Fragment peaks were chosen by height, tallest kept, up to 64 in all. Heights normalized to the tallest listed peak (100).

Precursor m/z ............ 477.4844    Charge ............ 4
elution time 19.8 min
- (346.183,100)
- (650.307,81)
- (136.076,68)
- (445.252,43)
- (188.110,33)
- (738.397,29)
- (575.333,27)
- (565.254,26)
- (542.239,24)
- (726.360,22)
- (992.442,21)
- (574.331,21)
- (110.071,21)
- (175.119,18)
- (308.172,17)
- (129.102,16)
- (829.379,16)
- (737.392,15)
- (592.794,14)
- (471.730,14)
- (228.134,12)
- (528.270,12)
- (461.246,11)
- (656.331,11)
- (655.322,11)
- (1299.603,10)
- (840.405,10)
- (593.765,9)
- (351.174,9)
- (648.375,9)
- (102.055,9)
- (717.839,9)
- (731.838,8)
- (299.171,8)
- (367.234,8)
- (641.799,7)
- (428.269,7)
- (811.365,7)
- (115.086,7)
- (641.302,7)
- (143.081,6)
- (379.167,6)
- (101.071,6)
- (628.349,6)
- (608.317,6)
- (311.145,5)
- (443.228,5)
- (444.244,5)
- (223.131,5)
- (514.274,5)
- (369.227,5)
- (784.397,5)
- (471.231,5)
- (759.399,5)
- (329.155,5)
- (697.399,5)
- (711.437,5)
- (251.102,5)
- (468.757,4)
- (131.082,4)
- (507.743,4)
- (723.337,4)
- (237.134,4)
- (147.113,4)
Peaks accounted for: {"175.12": "y_1", "346.18": "y_3", "445.25": "y_4", "223.13": "y_4 2+", "608.32": "y_5", "723.34": "y_6", "308.17": "b_3", "471.23": "b_4", "471.73": "b_9 2+", "528.27": "b_10 2+", "592.79": "b_11 2+", "1299.60": "b_12", "650.31": "b_12 2+", "731.84": "b_13 2+", "329.16": "y_3-NH3", "641.30": "b_12-H2O 2+", "641.80": "b_12-NH3 2+", "102.06": "imm E", "110.07": "imm H", "136.08": "imm Y"}
Interpretation: LGHYGNRGSLEDYVGNR, confident
PTMs: none | Chemical formula: C81H123N27O27 | Precursor mass error: +0.2 ppm | Explained intensity: 49% | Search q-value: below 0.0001 | Species: Akkermansia muciniphila | Order not fixed by the main ion series: L1-H3, G5-S9, G15-N16

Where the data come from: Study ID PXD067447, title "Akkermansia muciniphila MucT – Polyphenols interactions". In terms of species, the sample is from Akkermansia muciniphila ATCC BAA-835. The sample: strain: MucT (ATCC BAA-835); material: cells; medium: basal medium; treatment: vehicle control; time: 21 h. Protease: trypsin. Fragmentation was carried out by HCD, with Orbitrap Exploris 480 as the instrument.